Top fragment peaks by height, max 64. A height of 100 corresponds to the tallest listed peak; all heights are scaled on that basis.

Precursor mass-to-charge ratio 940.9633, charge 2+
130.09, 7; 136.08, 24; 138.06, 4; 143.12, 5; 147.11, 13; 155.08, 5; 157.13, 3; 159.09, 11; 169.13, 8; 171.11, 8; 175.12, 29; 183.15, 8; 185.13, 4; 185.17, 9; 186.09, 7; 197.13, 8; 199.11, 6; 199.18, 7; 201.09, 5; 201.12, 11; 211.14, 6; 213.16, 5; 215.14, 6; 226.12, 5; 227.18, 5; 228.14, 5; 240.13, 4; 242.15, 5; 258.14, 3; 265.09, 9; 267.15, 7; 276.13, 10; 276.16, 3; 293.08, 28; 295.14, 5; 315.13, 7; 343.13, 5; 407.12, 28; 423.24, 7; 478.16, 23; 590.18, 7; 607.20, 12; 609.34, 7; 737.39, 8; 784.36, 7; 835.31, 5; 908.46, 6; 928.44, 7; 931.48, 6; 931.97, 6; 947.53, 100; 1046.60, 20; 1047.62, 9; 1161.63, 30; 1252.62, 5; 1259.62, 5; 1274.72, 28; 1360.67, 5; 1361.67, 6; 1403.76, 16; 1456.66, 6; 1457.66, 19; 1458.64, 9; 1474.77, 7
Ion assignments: 175.12 (y(1) +R) | 423.24 (y(3) +FT) | 609.34 (y(5) +SV) | 737.39 (y(6) +Q) | 947.53 (y(8) +PI) | 1046.60 (y(9) +V) | 1161.63 (y(10) +D) | 1274.72 (y(11) +L) | 1403.76 (y(12) +E) | 1474.77 (y(13) +A) | 293.08 (b(2) +M[Dioxidation]E) | 407.12 (b(3) +N) | 478.16 (b(4) +A) | 607.20 (b(5) +E) | 835.31 (b(7) +LD) | 590.18 (b(5)-NH3) | 265.09 (a(2)) | 169.13 (int VP-CO) | 183.15 (int PI-CO) | 186.09 (int NA) | 197.13 (int VP) | 201.09 (int AE) | 211.14 (int PI) | 242.15 (int IQ) | 315.13 (int ENA)
First choice: M[Dioxidation]ENAELDVPIQSVFTR
P(correct): 85%
Runners-up: n/a
PTMs: dioxidation on M1
Elemental formula: C80H129N21O29S
Calculated mass: 1879.8986 Da
Error: +7.2 ppm
Share of listed intensity explained: 60%
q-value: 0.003
Protein's organism: Homo sapiens

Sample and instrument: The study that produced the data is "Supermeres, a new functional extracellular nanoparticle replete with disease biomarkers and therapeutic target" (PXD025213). The sample originates from Homo sapiens. For digestion, trypsin was used. Instrument: Q Exactive Plus, HCD.